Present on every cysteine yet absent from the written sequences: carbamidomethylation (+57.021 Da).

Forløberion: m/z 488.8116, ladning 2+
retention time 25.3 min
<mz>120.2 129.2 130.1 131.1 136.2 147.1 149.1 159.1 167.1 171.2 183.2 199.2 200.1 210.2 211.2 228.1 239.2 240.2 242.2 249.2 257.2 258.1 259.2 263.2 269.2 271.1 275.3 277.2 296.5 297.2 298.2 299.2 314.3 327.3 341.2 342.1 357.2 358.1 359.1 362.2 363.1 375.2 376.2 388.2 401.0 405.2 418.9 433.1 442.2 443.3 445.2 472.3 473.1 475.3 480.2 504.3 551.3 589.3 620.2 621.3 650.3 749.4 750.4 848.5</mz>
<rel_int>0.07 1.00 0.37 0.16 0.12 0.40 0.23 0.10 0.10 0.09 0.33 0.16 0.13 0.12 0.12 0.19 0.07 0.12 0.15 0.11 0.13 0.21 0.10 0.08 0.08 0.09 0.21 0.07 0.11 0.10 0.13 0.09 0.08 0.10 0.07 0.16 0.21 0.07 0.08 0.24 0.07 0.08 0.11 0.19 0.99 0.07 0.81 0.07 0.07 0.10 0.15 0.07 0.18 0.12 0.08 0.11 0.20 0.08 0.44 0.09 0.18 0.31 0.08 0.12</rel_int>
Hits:
1) KVVVYLQK 90%
Molecular formula: C47H81N11O11; Mass error: -3.1 ppm; Intensity explained: 34%; Order not shown by the fragments: none
Ion assignments: 129.2 y_1-H2O+, 147.1 y_1+, 749.4 y_6+, 258.1 y_2-NH3+, 275.3 y_2+, 551.3 y_4+, 228.1 b_2+, 388.2 y_3+, 650.3 y_5+, 257.2 y_2-H2O+, 211.2 b_2-NH3+, 848.5 y_7+, 136.2 imm. Y, 210.2 b_2-H2O+, 327.3 b_3+, 589.3 b_5+, 750.4 y_6+ isotope, 375.2 y_6++

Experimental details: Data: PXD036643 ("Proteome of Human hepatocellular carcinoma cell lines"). The sample comes from Homo sapiens. Proteomic profiling of nine commonly used hepatocellular carcinoma cell lines, with each cell line's digest fractionated by high-pH reversed-phase chromatography into six fractions and analysed by data-dependent LC-MS/MS. The aim is a proteome overview of the cell lines and a spectral library for DIA quantification. The runs here are the six fractions of one replicate of the HCCLM3 cell line. The sample: run type: fraction series; strain: HCCLM3; material: cultured cells; health: hepatocellular carcinoma; medium: DMEM with 10% fetal bovine serum; extract: whole-cell lysate tryptic peptides, high-pH reversed-phase fractionated; fraction: 5. Protease used: trypsin. Precursors were fragmented using HCD; instrument: Q Exactive HF. MS2 resolution: low (0.5 m/z tolerance).